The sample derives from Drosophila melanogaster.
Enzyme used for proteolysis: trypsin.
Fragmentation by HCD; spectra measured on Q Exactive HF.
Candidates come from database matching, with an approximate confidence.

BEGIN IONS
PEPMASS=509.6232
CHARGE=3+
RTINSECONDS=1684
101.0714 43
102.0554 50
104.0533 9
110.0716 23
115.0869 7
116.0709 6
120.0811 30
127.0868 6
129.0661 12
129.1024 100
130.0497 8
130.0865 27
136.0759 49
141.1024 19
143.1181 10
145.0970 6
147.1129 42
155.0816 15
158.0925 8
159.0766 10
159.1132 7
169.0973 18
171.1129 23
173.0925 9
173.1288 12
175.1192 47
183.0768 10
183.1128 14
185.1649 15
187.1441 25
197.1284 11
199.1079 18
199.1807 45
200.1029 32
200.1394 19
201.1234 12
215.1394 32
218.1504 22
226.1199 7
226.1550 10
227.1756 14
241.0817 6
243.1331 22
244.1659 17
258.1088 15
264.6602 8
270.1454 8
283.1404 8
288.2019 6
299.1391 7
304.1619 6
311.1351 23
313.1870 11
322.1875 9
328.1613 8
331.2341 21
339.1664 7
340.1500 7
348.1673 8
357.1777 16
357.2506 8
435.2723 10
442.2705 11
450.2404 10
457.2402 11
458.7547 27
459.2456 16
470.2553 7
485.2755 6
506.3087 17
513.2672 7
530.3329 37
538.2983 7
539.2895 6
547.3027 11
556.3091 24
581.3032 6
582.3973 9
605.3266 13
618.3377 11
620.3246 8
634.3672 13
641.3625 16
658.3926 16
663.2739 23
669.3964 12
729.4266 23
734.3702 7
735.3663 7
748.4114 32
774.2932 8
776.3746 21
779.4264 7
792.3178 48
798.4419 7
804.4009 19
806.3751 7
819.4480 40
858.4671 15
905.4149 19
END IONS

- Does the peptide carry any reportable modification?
  No reportable modification.

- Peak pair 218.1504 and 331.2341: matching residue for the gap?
  Gap of 113.0837 observed, consistent with residue mass 113.0841 for leucine or isoleucine (L/I).

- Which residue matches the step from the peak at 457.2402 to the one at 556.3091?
  The two peaks differ by 99.0689; this matches valine (V), residue mass 99.0684.

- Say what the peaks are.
  101.0714 (imm. Q), 102.0554 (imm. E), 129.1024 (y1-H2O), 130.0865 (y1-NH3), 147.1129 (y1), 183.1128 (b2-NH3), 200.1394 (b2), 201.1234 (y2-NH3), 218.1504 (y2), 270.1454 (b5-NH3++), 313.1870 (int(AQL)), 328.1613 (int(QAQ)), 331.2341 (y3), 339.1664 (int(QEV-H2O)), 357.1777 (int(QEV)), 442.2705 (y4-NH3), 457.2402 (b4), 485.2755 (int(KQEV)), 530.3329 (y5), 538.2983 (b5-H2O), 556.3091 (b5), 641.3625 (y6-NH3), 658.3926 (y6), 669.3964 (b6), 729.4266 (y7), 798.4419 (b7), 858.4671 (y8)

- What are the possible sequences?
  AKQEVLEAQAQLAK
Match confidence: almost certain, 99%